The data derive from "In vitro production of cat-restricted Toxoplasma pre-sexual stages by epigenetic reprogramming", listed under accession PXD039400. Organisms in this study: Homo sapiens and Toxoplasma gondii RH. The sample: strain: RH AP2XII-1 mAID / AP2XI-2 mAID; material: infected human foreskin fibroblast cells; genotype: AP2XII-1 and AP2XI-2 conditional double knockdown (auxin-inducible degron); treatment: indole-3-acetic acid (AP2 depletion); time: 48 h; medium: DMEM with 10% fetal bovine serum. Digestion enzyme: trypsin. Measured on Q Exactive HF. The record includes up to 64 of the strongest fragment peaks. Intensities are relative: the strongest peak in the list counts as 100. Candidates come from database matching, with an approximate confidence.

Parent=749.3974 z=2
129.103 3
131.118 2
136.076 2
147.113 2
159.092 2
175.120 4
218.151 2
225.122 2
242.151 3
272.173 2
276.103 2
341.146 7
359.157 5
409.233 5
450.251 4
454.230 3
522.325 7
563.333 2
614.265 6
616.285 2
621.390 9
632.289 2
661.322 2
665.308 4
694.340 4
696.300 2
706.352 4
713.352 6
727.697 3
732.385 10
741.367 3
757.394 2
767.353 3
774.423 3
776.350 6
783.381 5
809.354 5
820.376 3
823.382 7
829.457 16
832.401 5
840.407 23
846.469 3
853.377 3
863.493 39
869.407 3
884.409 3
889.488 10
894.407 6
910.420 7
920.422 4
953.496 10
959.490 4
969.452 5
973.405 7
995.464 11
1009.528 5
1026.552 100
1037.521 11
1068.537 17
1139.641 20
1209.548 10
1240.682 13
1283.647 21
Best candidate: GAETIYNQVIRPH
Match probability: 0.99
Modifications: none | Molecular formula: C66H104N20O20 | Calculated mass: 1496.7736 Da | Mass error: +4.5 ppm | Share of listed intensity explained: 43% | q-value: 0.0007
Peak identities: Imm-Y 136.08; b4-H2O 341.15; b4 359.16; y3 409.23; b5-H2O 454.23; y4 522.33; y5 621.39; y7-NH3 846.47; y7 863.49; y8-NH3 1009.53; y8 1026.55; y9 1139.64; y10 1240.68